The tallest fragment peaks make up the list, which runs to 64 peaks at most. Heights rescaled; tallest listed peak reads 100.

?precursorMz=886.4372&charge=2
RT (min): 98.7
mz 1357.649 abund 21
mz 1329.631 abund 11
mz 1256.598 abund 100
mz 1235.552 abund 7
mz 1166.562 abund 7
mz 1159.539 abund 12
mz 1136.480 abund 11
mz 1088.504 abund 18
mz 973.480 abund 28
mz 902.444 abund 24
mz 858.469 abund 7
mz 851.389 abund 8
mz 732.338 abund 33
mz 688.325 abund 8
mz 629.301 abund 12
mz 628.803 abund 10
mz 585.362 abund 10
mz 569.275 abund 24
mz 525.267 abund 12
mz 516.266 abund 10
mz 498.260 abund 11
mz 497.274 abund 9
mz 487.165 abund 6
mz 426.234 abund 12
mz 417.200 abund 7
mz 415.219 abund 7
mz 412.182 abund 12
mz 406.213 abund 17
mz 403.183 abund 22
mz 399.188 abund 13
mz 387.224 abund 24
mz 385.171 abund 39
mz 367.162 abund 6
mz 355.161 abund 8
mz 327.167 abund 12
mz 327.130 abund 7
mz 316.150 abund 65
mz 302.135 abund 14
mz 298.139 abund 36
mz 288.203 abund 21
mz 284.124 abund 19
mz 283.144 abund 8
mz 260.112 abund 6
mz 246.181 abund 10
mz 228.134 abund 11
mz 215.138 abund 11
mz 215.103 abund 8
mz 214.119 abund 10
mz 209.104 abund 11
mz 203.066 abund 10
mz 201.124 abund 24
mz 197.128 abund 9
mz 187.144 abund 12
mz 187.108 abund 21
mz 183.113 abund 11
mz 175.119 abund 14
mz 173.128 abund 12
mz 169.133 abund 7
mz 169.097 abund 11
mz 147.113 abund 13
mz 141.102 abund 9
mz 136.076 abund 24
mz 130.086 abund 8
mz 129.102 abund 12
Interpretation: ISN(deam)VTPADAGIYYC(cam)VK 99%
Modified residues: deamidation on N3 and carbamidomethylation on C14; Formula: C79H122N18O26S; Monoisotopic mass: 1770.8498 Da; Precursor error: +5.6 ppm; Bonds covered: 13 of 15; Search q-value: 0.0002
Peak assignments:
mz 1357.649 abund 21 = y12
mz 1329.631 abund 11 = unassigned
mz 1256.598 abund 100 = y11
mz 1235.552 abund 7 = unassigned
mz 1166.562 abund 7 = unassigned
mz 1159.539 abund 12 = y10
mz 1136.480 abund 11 = unassigned
mz 1088.504 abund 18 = y9
mz 973.480 abund 28 = y8
mz 902.444 abund 24 = y7
mz 858.469 abund 7 = unassigned
mz 851.389 abund 8 = unassigned
mz 732.338 abund 33 = y5
mz 688.325 abund 8 = unassigned
mz 629.301 abund 12 = y11(2+) isotope
mz 628.803 abund 10 = y11(2+)
mz 585.362 abund 10 = unassigned
mz 569.275 abund 24 = y4
mz 525.267 abund 12 = int(PADAGI)
mz 516.266 abund 10 = b5
mz 498.260 abund 11 = b5-H2O
mz 497.274 abund 9 = unassigned
mz 487.165 abund 6 = int(YYC(cam))
mz 426.234 abund 12 = unassigned
mz 417.200 abund 7 = unassigned
mz 415.219 abund 7 = b4
mz 412.182 abund 12 = int(PADAG)
mz 406.213 abund 17 = y3
mz 403.183 abund 22 = int(SN(deam)VT)
mz 399.188 abund 13 = unassigned
mz 387.224 abund 24 = a4
mz 385.171 abund 39 = int(TPAD)
mz 367.162 abund 6 = unassigned
mz 355.161 abund 8 = int(PADA)
mz 327.167 abund 12 = unassigned
mz 327.130 abund 7 = unassigned
mz 316.150 abund 65 = b3
mz 302.135 abund 14 = int(SN(deam)V)
mz 298.139 abund 36 = b3-H2O
mz 288.203 abund 21 = unassigned
mz 284.124 abund 19 = int(PAD)
mz 283.144 abund 8 = unassigned
mz 260.112 abund 6 = unassigned
mz 246.181 abund 10 = y2
mz 228.134 abund 11 = unassigned
mz 215.138 abund 11 = unassigned
mz 215.103 abund 8 = int(N(deam)V)
mz 214.119 abund 10 = unassigned
mz 209.104 abund 11 = unassigned
mz 203.066 abund 10 = int(SN(deam))
mz 201.124 abund 24 = b2
mz 197.128 abund 9 = unassigned
mz 187.144 abund 12 = unassigned
mz 187.108 abund 21 = int(N(deam)V-CO)
mz 183.113 abund 11 = b2-H2O
mz 175.119 abund 14 = unassigned
mz 173.128 abund 12 = a2
mz 169.133 abund 7 = unassigned
mz 169.097 abund 11 = int(PA)
mz 147.113 abund 13 = y1
mz 141.102 abund 9 = int(PA-CO)
mz 136.076 abund 24 = imm Y
mz 130.086 abund 8 = y1-NH3
mz 129.102 abund 12 = y1-H2O

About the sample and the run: Sample species: Mus musculus. Sample conditions: genotype: wild type. The digesting enzyme was trypsin. Which instrument and fragmentation? Q Exactive Plus and HCD.